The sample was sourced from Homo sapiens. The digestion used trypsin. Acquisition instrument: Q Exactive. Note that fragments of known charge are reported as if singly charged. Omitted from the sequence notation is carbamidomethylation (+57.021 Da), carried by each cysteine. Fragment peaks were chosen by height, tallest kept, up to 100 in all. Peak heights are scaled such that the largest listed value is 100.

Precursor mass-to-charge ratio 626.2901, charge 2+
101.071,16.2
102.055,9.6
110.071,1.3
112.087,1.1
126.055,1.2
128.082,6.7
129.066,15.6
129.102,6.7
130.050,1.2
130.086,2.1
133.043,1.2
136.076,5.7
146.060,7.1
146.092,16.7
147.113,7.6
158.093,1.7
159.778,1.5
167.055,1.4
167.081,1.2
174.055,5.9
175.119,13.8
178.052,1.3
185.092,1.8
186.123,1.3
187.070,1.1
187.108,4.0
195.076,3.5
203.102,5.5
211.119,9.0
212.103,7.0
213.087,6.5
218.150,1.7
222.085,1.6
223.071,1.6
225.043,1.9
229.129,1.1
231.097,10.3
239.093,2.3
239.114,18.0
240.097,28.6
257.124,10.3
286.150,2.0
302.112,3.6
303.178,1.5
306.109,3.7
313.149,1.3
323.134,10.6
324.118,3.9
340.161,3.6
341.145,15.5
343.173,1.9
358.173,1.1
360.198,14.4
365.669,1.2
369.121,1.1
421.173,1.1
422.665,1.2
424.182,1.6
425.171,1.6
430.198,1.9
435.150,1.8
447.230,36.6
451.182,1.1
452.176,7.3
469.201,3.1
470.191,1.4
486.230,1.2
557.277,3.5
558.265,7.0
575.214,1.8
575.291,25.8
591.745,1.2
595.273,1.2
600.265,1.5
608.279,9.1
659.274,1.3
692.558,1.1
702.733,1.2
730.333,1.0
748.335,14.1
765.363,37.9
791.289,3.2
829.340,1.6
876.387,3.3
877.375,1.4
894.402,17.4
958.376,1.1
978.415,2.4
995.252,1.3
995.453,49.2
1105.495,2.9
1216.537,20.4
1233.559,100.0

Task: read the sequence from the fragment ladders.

Precursor m/z = 626.2901, charge = 2+, neutral mass = 1250.566 Da.

The y series is read from the C-terminus and starts from water plus a proton (19.018):
y1 175.119: +156.101 = R
y2 303.178: +128.059 = Q
y3 360.198: +57.020 = G
y4 447.230: +87.032 = S
y5 575.291: +128.061 = Q
y6 765.363: +190.072 = W(+3.99)
y7 894.402: +129.039 = E
y8 995.453: +101.051 = T
Gap between the last y ion and the whole peptide (MH+): 256.12 = possibly Q + Q

Series: b; read from: N-terminus; start: a proton (1.007):
b2 257.124: +256.117 = possibly Q + Q
b3 358.173: +101.049 = T

Reading, N- to C-terminus: [256.117 Da]TEW[Trp->Kynurenin]QSGQR (unresolved stretches are given as masses).

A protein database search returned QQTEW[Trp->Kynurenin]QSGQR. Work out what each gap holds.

256.117: QQ, 256.117 by calculation
The peptide's calculated mass is 1250.564 Da.

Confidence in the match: 0.90
Ion assignments: 101.07: a1, 102.06: imm E, 112.09: imm R-NH3, 158.09: y1-NH3, 175.12: y1, 203.10: internal-TE-CO, 213.09: internal-TE-H2O, 229.13: a2, 231.10: internal-TE, 239.11: b2-H2O, 240.10: b2-NH3, 257.12: b2, 286.15: y2-NH3, 303.18: y2, 340.16: b3-H2O, 341.15: b3-NH3, 343.17: y3-NH3, 358.17: b3, 360.20: y3, 421.17: internal-TEW[Trp->Kynurenin], 447.23: y4, 469.20: b4-H2O, 470.19: b4-NH3, 557.28: y5-H2O, 558.27: y5-NH3, 575.29: y5, 659.27: b5-H2O, 748.34: y6-NH3, 765.36: y6, 876.39: y7-H2O, 877.38: y7-NH3, 894.40: y7, 995.45: y8, 1105.50: y9-H2O